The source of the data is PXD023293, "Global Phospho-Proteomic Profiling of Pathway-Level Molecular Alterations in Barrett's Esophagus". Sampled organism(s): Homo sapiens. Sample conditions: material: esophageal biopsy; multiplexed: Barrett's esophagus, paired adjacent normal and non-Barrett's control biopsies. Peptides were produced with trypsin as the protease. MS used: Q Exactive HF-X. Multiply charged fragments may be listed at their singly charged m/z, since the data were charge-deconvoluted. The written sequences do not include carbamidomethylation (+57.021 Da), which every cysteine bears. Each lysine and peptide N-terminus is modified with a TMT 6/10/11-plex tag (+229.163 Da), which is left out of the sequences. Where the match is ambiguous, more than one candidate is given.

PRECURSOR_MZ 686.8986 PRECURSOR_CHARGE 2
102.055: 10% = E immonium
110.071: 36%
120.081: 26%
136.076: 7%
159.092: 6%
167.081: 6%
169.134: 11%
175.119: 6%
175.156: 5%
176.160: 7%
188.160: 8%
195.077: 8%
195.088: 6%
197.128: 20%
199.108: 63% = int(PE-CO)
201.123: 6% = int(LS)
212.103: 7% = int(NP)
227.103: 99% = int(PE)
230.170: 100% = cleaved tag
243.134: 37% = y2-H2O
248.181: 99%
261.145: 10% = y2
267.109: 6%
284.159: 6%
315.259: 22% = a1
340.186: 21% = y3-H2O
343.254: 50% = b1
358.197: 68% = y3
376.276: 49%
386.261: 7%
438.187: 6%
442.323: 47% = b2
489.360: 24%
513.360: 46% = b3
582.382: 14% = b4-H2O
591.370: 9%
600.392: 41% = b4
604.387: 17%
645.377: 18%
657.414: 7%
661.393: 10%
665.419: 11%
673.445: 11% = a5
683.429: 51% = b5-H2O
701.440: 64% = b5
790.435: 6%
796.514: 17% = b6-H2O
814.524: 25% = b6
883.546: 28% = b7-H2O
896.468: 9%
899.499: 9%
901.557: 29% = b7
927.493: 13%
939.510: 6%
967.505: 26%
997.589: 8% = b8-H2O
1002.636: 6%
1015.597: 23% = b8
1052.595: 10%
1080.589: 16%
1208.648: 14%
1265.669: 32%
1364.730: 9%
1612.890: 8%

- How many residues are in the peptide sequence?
  Its length is 11 residues.

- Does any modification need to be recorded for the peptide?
  No modification to report.

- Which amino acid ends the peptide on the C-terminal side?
  L/I, leucine or isoleucine.

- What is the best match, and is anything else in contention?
  IVASTLSNPEL
How sure: 99%

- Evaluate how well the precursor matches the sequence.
  Taking 686.8979 as the calculated m/z, the error equals +1.0 ppm.

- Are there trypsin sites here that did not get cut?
  No missed cleavages.

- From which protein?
  Aspartate aminotransferase, cytoplasmic (GOT1, P17174), residues 306 to 316.

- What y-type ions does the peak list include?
  y2 and y3.